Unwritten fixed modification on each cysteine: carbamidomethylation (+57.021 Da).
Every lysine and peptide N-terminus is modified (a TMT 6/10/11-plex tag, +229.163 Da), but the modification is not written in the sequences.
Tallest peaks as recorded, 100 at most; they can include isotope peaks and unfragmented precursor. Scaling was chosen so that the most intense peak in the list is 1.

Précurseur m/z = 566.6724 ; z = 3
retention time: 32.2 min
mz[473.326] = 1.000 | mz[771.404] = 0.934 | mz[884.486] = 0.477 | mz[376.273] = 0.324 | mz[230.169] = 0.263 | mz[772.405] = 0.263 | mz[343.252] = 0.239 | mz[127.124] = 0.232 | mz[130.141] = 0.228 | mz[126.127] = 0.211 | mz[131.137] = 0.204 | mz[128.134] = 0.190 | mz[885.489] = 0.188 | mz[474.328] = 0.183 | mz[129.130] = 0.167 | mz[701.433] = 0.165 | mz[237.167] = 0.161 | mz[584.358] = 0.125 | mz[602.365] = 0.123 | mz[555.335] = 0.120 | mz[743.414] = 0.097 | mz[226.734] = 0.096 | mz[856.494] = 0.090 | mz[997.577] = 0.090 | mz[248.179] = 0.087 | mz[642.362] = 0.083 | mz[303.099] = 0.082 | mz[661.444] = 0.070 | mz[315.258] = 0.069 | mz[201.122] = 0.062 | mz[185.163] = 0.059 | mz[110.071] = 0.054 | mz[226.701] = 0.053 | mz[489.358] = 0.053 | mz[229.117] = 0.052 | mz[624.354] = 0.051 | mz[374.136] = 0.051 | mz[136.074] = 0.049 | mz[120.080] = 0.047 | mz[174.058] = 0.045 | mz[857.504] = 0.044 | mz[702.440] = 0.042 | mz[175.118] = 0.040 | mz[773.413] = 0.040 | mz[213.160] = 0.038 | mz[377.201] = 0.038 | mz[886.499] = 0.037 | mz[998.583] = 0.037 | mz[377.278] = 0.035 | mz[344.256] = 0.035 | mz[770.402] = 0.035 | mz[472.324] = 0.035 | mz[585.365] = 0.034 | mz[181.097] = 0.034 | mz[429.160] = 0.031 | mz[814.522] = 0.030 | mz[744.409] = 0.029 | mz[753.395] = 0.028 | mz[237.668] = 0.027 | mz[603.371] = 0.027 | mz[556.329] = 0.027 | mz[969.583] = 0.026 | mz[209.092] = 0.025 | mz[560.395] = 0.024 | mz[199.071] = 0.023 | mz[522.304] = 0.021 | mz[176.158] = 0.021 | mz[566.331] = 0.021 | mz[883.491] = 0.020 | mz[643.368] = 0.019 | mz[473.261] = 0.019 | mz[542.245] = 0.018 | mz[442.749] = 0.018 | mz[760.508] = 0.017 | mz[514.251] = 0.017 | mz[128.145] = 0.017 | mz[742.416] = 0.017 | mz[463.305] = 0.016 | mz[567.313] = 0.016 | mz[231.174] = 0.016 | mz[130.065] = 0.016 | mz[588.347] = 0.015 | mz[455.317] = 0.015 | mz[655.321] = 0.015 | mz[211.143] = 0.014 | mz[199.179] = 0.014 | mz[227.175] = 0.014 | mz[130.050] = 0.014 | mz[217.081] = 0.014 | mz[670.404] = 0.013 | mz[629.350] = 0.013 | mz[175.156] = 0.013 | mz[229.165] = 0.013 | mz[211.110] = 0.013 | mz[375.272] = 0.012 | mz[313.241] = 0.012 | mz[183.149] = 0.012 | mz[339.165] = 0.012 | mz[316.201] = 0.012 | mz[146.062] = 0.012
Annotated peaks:
126.13	reporter
127.12	reporter
128.13	reporter
129.13	reporter
130.14	reporter
131.14	reporter
185.16	internal IV-CO
199.07	internal SE-H2O
199.18	internal II-CO
201.12	internal VE-CO
211.11	internal VE-H2O
213.16	internal IV
217.08	internal SE
227.18	internal II
229.12	internal VE
230.17	whole tag
231.17	whole tag isotope
237.17	y2++
237.67	y2++ isotope
315.26	a1
343.25	b1
344.26	b1 isotope
376.27	y1
377.28	y1 isotope
429.16	internal PDSE
455.32	y2-H2O
473.33	y2
474.33	y2 isotope
542.25	internal PDSEI
555.34	b3
556.33	b3 isotope
584.36	y3-H2O
585.37	y3-H2O isotope
602.37	y3
603.37	y3 isotope
624.35	b4-H2O
642.36	b4
643.37	b4 isotope
655.32	internal PDSEII
701.43	y4
702.44	y4 isotope
743.41	a5
744.41	a5 isotope
753.40	b5-H2O
771.40	b5
772.41	b5 isotope
773.41	b5 2nd isotope
814.52	y5
856.49	a6
857.50	a6 isotope
884.49	b6
885.49	b6 isotope
886.50	b6 2nd isotope
969.58	a7
997.58	b7
998.58	b7 isotope
What it could be: {"IPDSEIIVEPK": "99%"}
Theoretical neutral mass: 1697.0017 Da
Precursor mass error: -3.7 ppm
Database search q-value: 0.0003
From protein: Protein FLUORESCENT IN BLUE LIGHT, chloroplastic (FLU, Q940U6)
Protein positions: 189-199
Stretches of unproven order: P2-D3

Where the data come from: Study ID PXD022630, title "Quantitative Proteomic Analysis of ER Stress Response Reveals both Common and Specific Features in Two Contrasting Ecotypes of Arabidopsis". Sampled organism(s): Arabidopsis thaliana. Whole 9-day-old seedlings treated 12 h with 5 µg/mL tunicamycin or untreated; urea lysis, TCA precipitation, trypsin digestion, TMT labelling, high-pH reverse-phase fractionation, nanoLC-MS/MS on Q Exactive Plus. Sample details: material: whole seedlings. Proteins were proteolysed with trypsin. The fragmentation method was HCD.